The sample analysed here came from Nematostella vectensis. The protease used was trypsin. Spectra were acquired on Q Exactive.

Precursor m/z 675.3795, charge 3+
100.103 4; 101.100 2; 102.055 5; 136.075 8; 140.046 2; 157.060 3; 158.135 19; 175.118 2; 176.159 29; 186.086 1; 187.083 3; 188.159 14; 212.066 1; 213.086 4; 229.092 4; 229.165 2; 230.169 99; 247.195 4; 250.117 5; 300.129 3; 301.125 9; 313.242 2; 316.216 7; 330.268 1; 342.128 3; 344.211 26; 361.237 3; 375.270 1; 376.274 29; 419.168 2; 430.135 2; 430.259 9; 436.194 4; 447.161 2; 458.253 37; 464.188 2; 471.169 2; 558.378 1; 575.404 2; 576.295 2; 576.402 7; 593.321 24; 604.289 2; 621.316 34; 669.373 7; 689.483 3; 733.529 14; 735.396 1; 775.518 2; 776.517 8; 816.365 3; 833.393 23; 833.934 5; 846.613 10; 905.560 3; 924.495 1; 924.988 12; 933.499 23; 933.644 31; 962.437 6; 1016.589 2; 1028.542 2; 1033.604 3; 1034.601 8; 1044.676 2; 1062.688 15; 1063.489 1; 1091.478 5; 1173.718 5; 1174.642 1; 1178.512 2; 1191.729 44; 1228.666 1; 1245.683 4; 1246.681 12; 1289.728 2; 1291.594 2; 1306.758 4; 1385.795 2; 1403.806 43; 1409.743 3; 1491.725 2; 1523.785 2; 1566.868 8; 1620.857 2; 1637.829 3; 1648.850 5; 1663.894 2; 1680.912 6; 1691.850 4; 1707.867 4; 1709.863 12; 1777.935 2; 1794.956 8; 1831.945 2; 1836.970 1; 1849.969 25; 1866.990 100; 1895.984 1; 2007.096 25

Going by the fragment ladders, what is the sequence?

The neutral mass of the precursor (m/z 675.3795, 3+) is 2023.117 Da.

The y ions, taken from the C-terminus, build up from water plus a proton (19.018):
y1 376.274: +357.256 = K(+229.16)
y2 733.529: +357.255 = K(+229.16)
y3 846.613: +113.084 = L/I
y4 933.644: +87.031 = S
y5 1062.688: +129.044 = E
y6 1191.729: +129.041 = E
y7 1306.758: +115.029 = D
y8 1403.806: +97.048 = P
y9 1566.868: +163.062 = Y
y10 1680.912: +114.044 = N
Gap between the last y ion and the whole peptide (MH+): 343.21 = N with the terminal +229.16

b ladder (N-terminus first), start = proton (1.007):
b1 344.211: +343.204 = N with the terminal +229.16
b2 458.253: +114.042 = N
b3 621.316: +163.063 = Y
b5 833.393: +212.077 = a gap consistent with D + P
b6 962.437: +129.044 = E
b7 1091.478: +129.041 = E
b8 1178.512: +87.034 = S
b9 1291.594: +113.082 = L/I
b10 1648.850: +357.256 = K(+229.16)
Whole peptide (MH+, less water) minus the last b ion: 357.26 = K(+229.16)

Peptide matched to the spectrum: (tmt)-NNYPDEESLK(tmt)K(tmt), computed mass 2023.119 Da. The ladders do not distinguish L from I.

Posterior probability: 99%
Ions assigned:
- 376.274: y1
- 733.529: y2
- 846.613: y3
- 933.644: y4
- 1062.688: y5
- 1191.729: y6
- 1306.758: y7
- 1403.806: y8
- 1566.868: y9
- 1680.912: y10
- 344.211: b1
- 458.253: b2
- 621.316: b3
- 833.393: b5
- 962.437: b6
- 1091.478: b7
- 1178.512: b8
- 1291.594: b9
- 1648.850: b10
- 1044.676: y5-H2O
- 1173.718: y6-H2O
- 1289.728: y7-NH3
- 1385.795: y8-H2O
- 1663.894: y10-NH3
- 604.289: b3-NH3
- 816.365: b5-NH3
- 316.216: a1
- 430.259: a2
- 593.321: a3
- 1063.489: a7
- 1620.857: a10
- 669.373: prec-H2O^3
- 213.086: PD internal
- 342.128: PDE internal
- 471.169: PDEE internal
- 558.378: SLK(tmt) internal
- 102.055: imm(E)
- 136.075: imm(Y)
- 230.169: cleaved tag